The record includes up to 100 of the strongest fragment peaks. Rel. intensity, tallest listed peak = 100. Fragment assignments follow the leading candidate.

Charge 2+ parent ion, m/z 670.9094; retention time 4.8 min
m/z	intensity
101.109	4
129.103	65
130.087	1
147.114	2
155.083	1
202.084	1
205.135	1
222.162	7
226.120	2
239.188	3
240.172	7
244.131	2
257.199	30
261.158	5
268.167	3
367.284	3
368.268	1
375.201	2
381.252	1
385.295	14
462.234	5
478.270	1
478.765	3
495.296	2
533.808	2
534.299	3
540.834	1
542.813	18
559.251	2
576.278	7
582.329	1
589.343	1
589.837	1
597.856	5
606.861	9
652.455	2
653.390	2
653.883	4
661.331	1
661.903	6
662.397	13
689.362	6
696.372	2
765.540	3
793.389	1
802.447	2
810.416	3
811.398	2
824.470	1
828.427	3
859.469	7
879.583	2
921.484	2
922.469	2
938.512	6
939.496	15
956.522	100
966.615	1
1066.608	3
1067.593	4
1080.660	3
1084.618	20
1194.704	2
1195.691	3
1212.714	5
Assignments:
m/z 956.522: y9
m/z 129.103: y1-H2O
m/z 257.199: b2
m/z 1084.618: y10
m/z 542.813: y10 2+
m/z 939.496: y9-NH3
m/z 385.295: b3
m/z 662.397: p-NH3 2+
m/z 606.861: y11 2+
m/z 576.278: y5
m/z 859.469: y8
m/z 240.172: b2-NH3
m/z 689.362: y6
m/z 938.512: y9-H2O
m/z 661.903: p-H2O 2+
m/z 1212.714: y11
m/z 462.234: y4
m/z 597.856: b11 2+
m/z 261.158: y2
m/z 1067.593: y10-NH3
m/z 101.109: a1
m/z 478.765: y9 2+
m/z 1080.660: b10
m/z 1195.691: y11-NH3
m/z 367.284: b3-H2O
m/z 534.299: y10-NH3 2+
m/z 765.540: b7
m/z 268.167: int PGL
m/z 239.188: b2-H2O
m/z 1066.608: y10-H2O
m/z 147.114: y1
m/z 802.447: y7
m/z 652.455: b6
m/z 879.583: b8
m/z 1194.704: b11
m/z 559.251: y5-NH3
m/z 375.201: y3
m/z 495.296: int PGLLN
m/z 533.808: y10-H2O 2+
m/z 244.131: y2-NH3
m/z 130.087: y1-NH3
m/z 589.343: b11-NH3 2+
m/z 381.252: int PGLL
m/z 540.834: b10 2+
m/z 582.329: int PGLLNS
m/z 966.615: b9
m/z 155.083: int PG
m/z 368.268: b3-NH3
m/z 202.084: int NS
Candidate sequences:
  KKKPGLLNSNNK (99%)
Modifications: none; Formula: C58H105N19O17; Bond coverage: 11 of 11; From protein: MYND-type zinc finger-containing chromatin reader ZMYND8 (ZMYND8, Q9ULU4); Protein positions: 45-56; Observed mass: 1339.804 Da; Order not fixed by the main ion series: none

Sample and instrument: Taxonomy: Homo sapiens. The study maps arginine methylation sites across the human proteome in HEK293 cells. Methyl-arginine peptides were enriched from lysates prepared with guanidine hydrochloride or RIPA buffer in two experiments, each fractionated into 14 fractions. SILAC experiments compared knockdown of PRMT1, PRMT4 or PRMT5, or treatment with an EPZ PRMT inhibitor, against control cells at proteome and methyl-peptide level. The protein sample was treated with trypsin for digestion. Fragmentation type: HCD.